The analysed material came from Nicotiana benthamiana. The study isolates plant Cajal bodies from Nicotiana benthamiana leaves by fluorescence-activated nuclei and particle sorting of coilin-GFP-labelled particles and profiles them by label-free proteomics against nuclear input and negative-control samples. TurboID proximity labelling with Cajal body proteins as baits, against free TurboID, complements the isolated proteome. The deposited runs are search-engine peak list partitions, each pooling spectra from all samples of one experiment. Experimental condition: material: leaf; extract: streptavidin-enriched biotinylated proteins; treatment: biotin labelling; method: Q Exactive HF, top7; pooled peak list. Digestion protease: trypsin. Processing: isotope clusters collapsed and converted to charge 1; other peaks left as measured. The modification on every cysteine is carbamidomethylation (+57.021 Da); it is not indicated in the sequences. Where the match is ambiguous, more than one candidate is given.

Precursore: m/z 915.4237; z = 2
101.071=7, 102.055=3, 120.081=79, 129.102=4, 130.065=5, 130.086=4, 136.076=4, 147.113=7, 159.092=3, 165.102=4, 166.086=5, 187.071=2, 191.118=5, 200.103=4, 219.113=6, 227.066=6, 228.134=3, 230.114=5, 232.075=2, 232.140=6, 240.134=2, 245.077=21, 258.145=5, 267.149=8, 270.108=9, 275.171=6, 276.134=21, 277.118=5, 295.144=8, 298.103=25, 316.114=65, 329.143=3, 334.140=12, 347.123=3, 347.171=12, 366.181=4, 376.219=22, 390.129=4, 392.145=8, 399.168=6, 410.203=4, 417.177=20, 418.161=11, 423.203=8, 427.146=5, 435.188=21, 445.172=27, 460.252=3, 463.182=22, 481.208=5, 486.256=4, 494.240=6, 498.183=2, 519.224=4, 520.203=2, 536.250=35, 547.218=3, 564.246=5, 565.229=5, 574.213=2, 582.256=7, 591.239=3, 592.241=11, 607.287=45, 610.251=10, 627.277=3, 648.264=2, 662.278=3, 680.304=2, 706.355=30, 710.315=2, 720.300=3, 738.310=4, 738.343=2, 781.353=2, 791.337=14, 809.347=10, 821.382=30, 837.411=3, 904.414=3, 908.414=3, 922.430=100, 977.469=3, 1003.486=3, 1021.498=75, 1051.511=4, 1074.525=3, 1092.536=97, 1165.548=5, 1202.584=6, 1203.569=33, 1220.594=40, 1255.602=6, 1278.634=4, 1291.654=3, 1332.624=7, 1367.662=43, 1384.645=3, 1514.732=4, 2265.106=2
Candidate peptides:
  EDAFFQAVTDVACTQK, very strong, 99%
Error: +1.5 ppm
Explained intensity: 85%
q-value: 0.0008
Measured neutral mass: 1828.833 Da
Fragment ions: y8 at 922.43; y10 at 1092.54; imm F at 120.08; y9 at 1021.50; b3 at 316.11; y5 at 607.29; y12 at 1367.66; y11 at 1220.59; y4 at 536.25; y11-NH3 at 1203.57; y7 at 821.38; y6 at 706.36; b4-H2O at 445.17; b3-H2O at 298.10; y3 at 376.22; b4 at 463.18; internal FQ at 276.13; b2 at 245.08; a4 at 435.19; b7-H2O at 791.34; internal FQA at 347.17; internal DAF at 334.14; b5-H2O at 592.24; b5 at 610.25; b7 at 809.35; internal FF-CO at 267.15; internal FF at 295.14; internal FFQ at 423.20; a5 at 582.26; y1 at 147.11; imm Q at 101.07; y11-H2O at 1202.58; y2 at 275.17; internal AFFQ at 494.24; internal AF at 219.11; b2-H2O at 227.07; y2-NH3 at 258.15; internal DAFF at 481.21; internal TQ at 230.11; internal AF-CO at 191.12; y4-NH3 at 519.22; b6 at 738.31; y13 at 1514.73; internal AFF at 366.18; y1-H2O at 129.10; y1-NH3 at 130.09; internal QA at 200.10; b6-H2O at 720.30; b8 at 908.41; y10-H2O at 1074.53; y8-H2O at 904.41; y9-H2O at 1003.49; a1 at 102.06; internal AC at 232.08; a7 at 781.35; a6 at 710.32; internal DA at 187.07